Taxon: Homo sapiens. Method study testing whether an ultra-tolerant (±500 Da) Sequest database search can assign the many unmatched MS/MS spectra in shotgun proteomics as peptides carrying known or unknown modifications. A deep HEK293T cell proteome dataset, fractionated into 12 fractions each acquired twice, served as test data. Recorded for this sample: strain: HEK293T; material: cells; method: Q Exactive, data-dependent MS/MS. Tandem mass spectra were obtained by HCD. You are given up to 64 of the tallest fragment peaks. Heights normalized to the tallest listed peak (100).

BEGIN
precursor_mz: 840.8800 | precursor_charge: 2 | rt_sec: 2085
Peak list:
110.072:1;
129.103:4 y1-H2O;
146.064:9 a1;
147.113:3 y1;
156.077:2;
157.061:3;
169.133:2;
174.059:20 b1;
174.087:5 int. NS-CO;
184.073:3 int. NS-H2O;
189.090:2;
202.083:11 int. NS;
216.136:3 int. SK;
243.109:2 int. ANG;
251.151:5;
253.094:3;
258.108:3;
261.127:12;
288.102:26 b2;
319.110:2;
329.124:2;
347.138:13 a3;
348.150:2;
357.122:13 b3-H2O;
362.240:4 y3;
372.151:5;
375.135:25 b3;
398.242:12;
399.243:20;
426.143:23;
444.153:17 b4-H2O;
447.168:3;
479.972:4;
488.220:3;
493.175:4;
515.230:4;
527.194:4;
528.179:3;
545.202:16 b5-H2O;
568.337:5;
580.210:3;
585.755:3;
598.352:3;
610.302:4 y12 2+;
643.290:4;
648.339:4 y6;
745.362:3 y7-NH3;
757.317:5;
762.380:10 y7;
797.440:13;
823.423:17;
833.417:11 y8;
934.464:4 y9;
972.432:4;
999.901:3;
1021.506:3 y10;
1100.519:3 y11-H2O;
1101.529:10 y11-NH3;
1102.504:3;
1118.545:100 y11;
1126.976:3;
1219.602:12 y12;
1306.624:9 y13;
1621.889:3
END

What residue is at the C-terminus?
K, lysine.

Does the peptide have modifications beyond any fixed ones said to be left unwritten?
Yes. Modification entry: acetylation on the N-terminus.

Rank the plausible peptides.
[Acetyl]-MNSSTPSTANGNDSKK
Match confidence: very strong, 99%